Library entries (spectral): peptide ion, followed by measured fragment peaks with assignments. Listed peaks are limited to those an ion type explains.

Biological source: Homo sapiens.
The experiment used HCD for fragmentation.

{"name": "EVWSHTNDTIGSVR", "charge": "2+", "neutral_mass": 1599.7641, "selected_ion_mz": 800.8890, "ions": [[102.055,7,"a1"],[110.072,61,"imm(H)"],[112.087,6,"imm(R-NH3)"],[143.118,13,"internal IG-CO"],[158.092,8,"y1-NH3"],[159.092,100,"imm(W)"],[171.113,7,"internal IG"],[175.119,66,"y1"],[187.107,3,"internal SV"],[187.144,3,"internal TI-CO"],[197.104,3,"internal SH-CO"],[197.129,6,"internal TI-H2O"],[201.124,38,"a2"],[211.108,7,"b2-H2O"],[215.138,11,"internal TI"],[225.098,19,"internal SH"],[226.120,5,"internal GSV-H2O"],[229.119,19,"b2"],[239.114,5,"internal HT"],[244.132,3,"internal GSV"],[274.118,3,"internal WS"],[274.187,7,"y2"],[397.187,3,"b3-H2O"],[411.176,7,"internal WSH"],[415.200,9,"b3"],[418.240,18,"y4"],[502.233,8,"b4"],[531.322,6,"y5"],[541.275,29,"y10-H2O²⁺"],[550.279,45,"y10²⁺"],[584.789,21,"y11-H2O²⁺"],[593.795,25,"y11²⁺"],[611.295,9,"a5"],[621.284,10,"b5-H2O"],[632.373,37,"y6"],[639.294,6,"b5"],[677.826,12,"y12-H2O²⁺"],[686.834,26,"y12²⁺"],[722.324,5,"b6-H2O"],[736.363,7,"y13²⁺"],[740.342,7,"b6"],[747.400,16,"y7"],[791.882,38,"precursor-H2O²⁺"],[844.419,3,"y8-NH3"],[861.443,39,"y8"],[944.479,7,"y9-H2O"],[945.461,6,"y9-NH3"],[962.490,83,"y9"],[969.405,5,"b8"],[1052.451,3,"b9-H2O"],[1081.540,6,"y10-H2O"],[1082.525,7,"y10-NH3"],[1099.548,47,"y10"],[1168.575,11,"y11-H2O"],[1186.582,41,"y11"],[1372.654,15,"y12"]]}
ID confidence: confident

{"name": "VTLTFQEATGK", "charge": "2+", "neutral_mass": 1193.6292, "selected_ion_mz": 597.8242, "ions": [[120.082,12,"imm(F)"],[129.103,30,"y1-H2O"],[147.114,5,"y1"],[173.129,54,"a2"],[183.113,34,"b2-H2O"],[187.144,43,"internal TL-CO"],[201.124,50,"b2"],[204.133,8,"y2"],[215.139,26,"internal TL"],[258.111,8,"internal QE"],[296.197,26,"b3-H2O"],[305.181,17,"y3"],[376.219,11,"y4"],[505.260,27,"y5"],[615.318,9,"y6-H2O"],[633.321,39,"y6"],[780.389,83,"y7"],[881.439,100,"y8"],[994.519,65,"y9"],[995.523,67,"y9 iso1"],[1095.561,16,"y10"]]}
ID confidence: confident

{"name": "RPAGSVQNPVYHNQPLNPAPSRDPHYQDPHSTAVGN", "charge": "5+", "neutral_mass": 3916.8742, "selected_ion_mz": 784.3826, "ions": [[289.151,3,"y3"],[301.128,3,"internal YH"],[325.187,8,"internal PLN"],[348.695,2,"b7²⁺"],[405.714,14,"b8²⁺"],[423.199,3,"internal PHST"],[454.240,8,"b9²⁺"],[454.743,9,"b9²⁺ iso1"],[456.221,3,"internal PSRD"],[469.253,8,"b5"],[477.224,2,"internal HNQP"],[494.236,8,"internal PHSTA"],[503.774,5,"b10²⁺"],[504.276,6,"b10²⁺ iso1"],[548.263,2,"y6"],[568.322,6,"b6"],[593.306,6,"internal PHSTAV"],[624.311,14,"internal PAPSRD"],[641.268,28,"internal PHYQD"],[653.834,7,"b12²⁺"],[663.291,2,"y12²⁺"],[685.336,2,"y7"],[696.375,11,"b7"],[703.315,10,"y13-NH3²⁺"],[710.858,10,"b13²⁺"],[711.353,11,"b13²⁺ iso1"],[711.826,46,"y13²⁺"],[765.361,3,"y8-NH3"],[766.370,7,"b14-NH3²⁺"],[774.888,38,"b14²⁺"],[782.378,27,"y8"],[793.396,2,"b8-NH3"],[810.420,28,"b8"],[832.756,100,"b23³⁺"],[879.951,8,"b16²⁺"],[930.920,7,"y17-NH3²⁺"],[936.980,20,"b17²⁺"],[939.430,15,"y17²⁺"],[1006.543,13,"b10"],[1023.474,6,"y19²⁺"],[1046.176,8,"b28³⁺"],[1169.602,14,"b11"],[1188.536,3,"y11"],[1189.535,3,"y11 iso1"]]}
ID confidence: confident

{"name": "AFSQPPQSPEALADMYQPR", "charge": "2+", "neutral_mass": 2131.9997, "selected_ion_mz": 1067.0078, "ions": [[101.072,4,"imm(Q)"],[120.081,15,"imm(F)"],[136.076,5,"imm(Y)"],[175.119,9,"y1"],[191.118,7,"a2"],[198.088,1,"internal SQ-H2O"],[216.098,6,"internal SQ"],[219.113,11,"b2"],[226.119,4,"internal QP"],[272.172,7,"y2"],[288.135,2,"b3-H2O"],[306.145,2,"b3"],[313.151,2,"internal SQP"],[323.171,7,"internal QPP"],[410.204,7,"internal SQPP"],[416.194,5,"b4-H2O"],[434.204,1,"b4"],[610.302,1,"b6-H2O"],[694.334,9,"y5"],[801.881,8,"y14²⁺"],[841.405,4,"y15-H2O²⁺"],[843.400,1,"b8"],[850.409,100,"y15²⁺"],[880.400,6,"y7"],[905.431,2,"y16-H2O²⁺"],[993.476,4,"y8"],[1064.511,2,"y9"],[1290.617,16,"y11"],[1377.647,9,"y12"],[1602.759,10,"y14"],[1699.816,10,"y15"]]}
ID confidence: confident

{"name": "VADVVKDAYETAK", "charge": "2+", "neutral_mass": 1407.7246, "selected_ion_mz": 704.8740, "ions": [[129.103,41,"y1-H2O"],[130.087,9,"y1-NH3"],[136.076,8,"imm(Y)"],[143.118,17,"a2"],[147.113,31,"y1"],[171.113,27,"b2"],[187.108,9,"internal DV-CO"],[199.145,5,"internal VV"],[201.123,4,"y2-NH3"],[215.104,6,"internal DV"],[218.150,23,"y2"],[228.172,4,"internal VK"],[286.141,100,"b3"],[314.173,7,"internal DVV"],[319.200,35,"y3"],[357.215,49,"a4"],[385.210,51,"b4"],[448.242,6,"y4"],[463.236,10,"y8²⁺"],[484.280,9,"b5"],[512.771,8,"y9²⁺"],[562.308,9,"y10²⁺"],[611.305,7,"y5"],[619.818,27,"y11²⁺"],[620.319,39,"y11²⁺ iso1"],[655.336,43,"y12²⁺"],[682.346,19,"y6"],[779.356,15,"y7-H2O"],[780.348,6,"y7-NH3"],[797.368,61,"y7"],[925.466,79,"y8"],[1024.534,71,"y9"],[1090.545,9,"b10"],[1238.638,23,"y11"]]}
ID confidence: confident

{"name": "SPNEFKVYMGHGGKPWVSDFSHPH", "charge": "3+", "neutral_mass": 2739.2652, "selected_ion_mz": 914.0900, "ions": [[110.072,25,"imm(H)"],[120.081,2,"imm(F)"],[136.076,9,"imm(Y)"],[156.077,25,"y1"],[157.097,9,"a2"],[184.108,3,"internal PN-CO"],[185.092,5,"b2"],[195.088,5,"internal GH"],[212.102,5,"internal PN"],[235.119,58,"y2-H2O"],[253.129,100,"y2"],[281.126,6,"b3-H2O"],[284.139,4,"internal PW"],[299.135,5,"b3"],[341.144,7,"internal PNE"],[372.175,4,"y3-H2O"],[428.177,32,"b4"],[477.217,5,"y4"],[547.246,6,"y9-H2O²⁺"],[575.247,16,"b5"],[604.778,17,"y10²⁺"],[624.285,17,"y5"],[668.830,5,"y11²⁺"],[703.338,7,"b6"],[725.847,5,"y13²⁺"],[758.363,8,"b14-NH3²⁺"],[766.867,56,"b14²⁺"],[784.395,6,"b7-H2O"],[802.408,18,"b7"],[826.347,16,"y7"],[852.739,5,"y22³⁺"],[888.412,8,"y16²⁺"],[908.089,16,"precursor-H2O³⁺"],[908.420,30,"b16²⁺"],[925.418,14,"y8"],[969.935,7,"y17²⁺"],[1019.474,17,"y18²⁺"],[1083.521,14,"y19²⁺"],[1096.512,7,"b9"],[1153.535,8,"b10"],[1208.541,84,"y10"],[1221.567,5,"y21²⁺"],[1236.082,19,"b22-NH3²⁺"],[1244.583,24,"b22²⁺"],[1245.083,42,"b22²⁺ iso1"],[1290.578,7,"b11"],[1450.706,7,"y13"],[1532.712,8,"b14"]]}
ID confidence: probable